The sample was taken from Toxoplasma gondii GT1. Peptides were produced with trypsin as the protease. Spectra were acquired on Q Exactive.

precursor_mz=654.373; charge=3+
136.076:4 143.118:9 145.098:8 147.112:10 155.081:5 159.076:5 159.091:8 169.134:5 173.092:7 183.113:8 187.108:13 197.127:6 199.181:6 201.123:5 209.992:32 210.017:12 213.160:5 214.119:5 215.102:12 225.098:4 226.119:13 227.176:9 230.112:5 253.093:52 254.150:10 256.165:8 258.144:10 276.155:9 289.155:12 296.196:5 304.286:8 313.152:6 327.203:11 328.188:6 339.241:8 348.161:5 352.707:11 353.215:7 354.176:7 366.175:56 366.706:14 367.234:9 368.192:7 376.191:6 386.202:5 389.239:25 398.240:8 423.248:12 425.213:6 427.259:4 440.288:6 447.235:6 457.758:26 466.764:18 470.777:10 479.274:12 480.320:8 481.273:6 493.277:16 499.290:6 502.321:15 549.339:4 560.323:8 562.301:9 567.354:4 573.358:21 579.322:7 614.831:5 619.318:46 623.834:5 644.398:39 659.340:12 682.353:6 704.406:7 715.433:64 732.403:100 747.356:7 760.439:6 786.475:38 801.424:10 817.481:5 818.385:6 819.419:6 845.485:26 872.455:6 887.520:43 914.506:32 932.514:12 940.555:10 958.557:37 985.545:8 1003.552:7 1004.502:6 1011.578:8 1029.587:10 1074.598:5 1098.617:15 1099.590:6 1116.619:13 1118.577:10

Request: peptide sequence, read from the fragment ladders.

Precursor record: m/z 654.373 | charge 3+ | neutral mass 1960.097 Da.

y series from the C-terminal end, starting value H2O + H+ (19.018):
y1 147.112: +128.094 = K
y2 276.155: +129.043 = E
y3 389.239: +113.084 = L/I
y4 502.321: +113.082 = L/I
y5 573.358: +71.037 = A
y6 644.398: +71.040 = A
y7 715.433: +71.035 = A
y8 786.475: +71.042 = A
y9 887.520: +101.045 = T
y10 958.557: +71.037 = A
y11 1029.587: +71.030 = A
y12 1116.619: +87.032 = S
Between the last y ion and the whole peptide (MH+): 844.49 = residues not identified by this step

From the N-terminus, the b series, with one proton (1.007) as its origin:
b2 253.093: +252.086 = a mass that would fit D + H
b3 366.175: +113.082 = L/I
b5 562.301: +196.126 = a mass that would fit P + V
b6 619.318: +57.017 = G
b7 732.403: +113.085 = L/I
b8 845.485: +113.082 = L/I
b9 932.514: +87.029 = S
b10 1003.552: +71.038 = A
b11 1074.598: +71.046 = A

Combined: <252.086>L<196.126>GLLSAATAAAALLEK. These steps give only the mass of each gap. I and L are not distinguished.

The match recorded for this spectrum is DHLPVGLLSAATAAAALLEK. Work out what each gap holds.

- DH: calculated 252.086, observed 252.086
- PV: calculated 196.121, observed 196.126
The peptide's calculated mass is 1960.099 Da.

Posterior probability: 99%
Annotated peaks: 145.098 -> internal AT-28; 147.112 -> y1; 155.081 -> internal AT-18; 159.076 -> internal SA; 169.134 -> internal PV-28; 173.092 -> internal AT; 183.113 -> internal LS-18; 197.127 -> internal PV; 199.181 -> internal LL-28; 201.123 -> internal LS; 214.119 -> internal AAA; 225.098 -> a2; 227.176 -> internal LL; 230.112 -> internal SAA; 253.093 -> b2; 254.150 -> internal PVG; 256.165 -> internal AAL; 258.144 -> y2-18; 276.155 -> y2; 327.203 -> internal AAAL; 348.161 -> b3-18; 366.175 -> b3; 366.706 -> b7^2; 367.234 -> internal LPVG; 389.239 -> y3; 423.248 -> b8^2; 457.758 -> b9-18^2; 466.764 -> b9^2; 470.777 -> y10-18^2; 480.320 -> internal PVGLL; 493.277 -> b10-18^2; 502.321 -> y4; 562.301 -> b5; 573.358 -> y5; 579.322 -> b12-18^2; 614.831 -> b13-18^2; 619.318 -> b6; 623.834 -> b13^2; 644.398 -> y6; 704.406 -> a7; 715.433 -> y7; 732.403 -> b7; 786.475 -> y8; 845.485 -> b8; 887.520 -> y9; 914.506 -> b9-18; 932.514 -> b9; 940.555 -> y10-18; 958.557 -> y10; 985.545 -> b10-18; 1003.552 -> b10; 1011.578 -> y11-18; 1029.587 -> y11; 1074.598 -> b11; 1098.617 -> y12-18; 1099.590 -> y12-17; 1116.619 -> y12